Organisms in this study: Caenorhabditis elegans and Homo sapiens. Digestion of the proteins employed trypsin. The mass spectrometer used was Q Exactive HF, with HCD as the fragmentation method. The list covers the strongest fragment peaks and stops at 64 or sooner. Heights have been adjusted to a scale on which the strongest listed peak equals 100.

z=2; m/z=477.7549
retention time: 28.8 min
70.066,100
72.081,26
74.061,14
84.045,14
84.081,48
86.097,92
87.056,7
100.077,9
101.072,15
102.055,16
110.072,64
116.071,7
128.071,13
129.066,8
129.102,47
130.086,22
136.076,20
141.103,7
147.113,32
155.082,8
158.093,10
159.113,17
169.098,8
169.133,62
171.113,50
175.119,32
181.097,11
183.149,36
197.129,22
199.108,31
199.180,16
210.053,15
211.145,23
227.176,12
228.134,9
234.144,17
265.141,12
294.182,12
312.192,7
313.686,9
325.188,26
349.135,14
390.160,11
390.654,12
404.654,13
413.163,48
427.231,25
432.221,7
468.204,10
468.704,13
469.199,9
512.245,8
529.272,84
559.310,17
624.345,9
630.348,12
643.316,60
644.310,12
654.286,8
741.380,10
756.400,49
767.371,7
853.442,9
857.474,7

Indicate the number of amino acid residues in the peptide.
The peptide has 8 residues.

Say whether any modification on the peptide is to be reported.
No.

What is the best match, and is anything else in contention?
  TPLNPQER - 0.99

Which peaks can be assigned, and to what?
175.119 y1, 432.221 y3, 529.272 y4, 265.141 y4^2+, 643.316 y5, 756.400 y6, 427.231 y7^2+, 199.108 b2, 312.192 b3, 158.093 y1-NH3, 512.245 y4-NH3, 181.097 b2-H2O, 294.182 b3-H2O, 74.061 a1, 171.113 a2, 183.149 internal PL-CO, 211.145 internal PL, 228.134 internal LN, 325.188 internal PLN, 70.066 imm. P, 84.045 imm. E-H2O, 86.097 imm. L/I, 87.056 imm. N, 101.072 imm. Q, 102.055 imm. E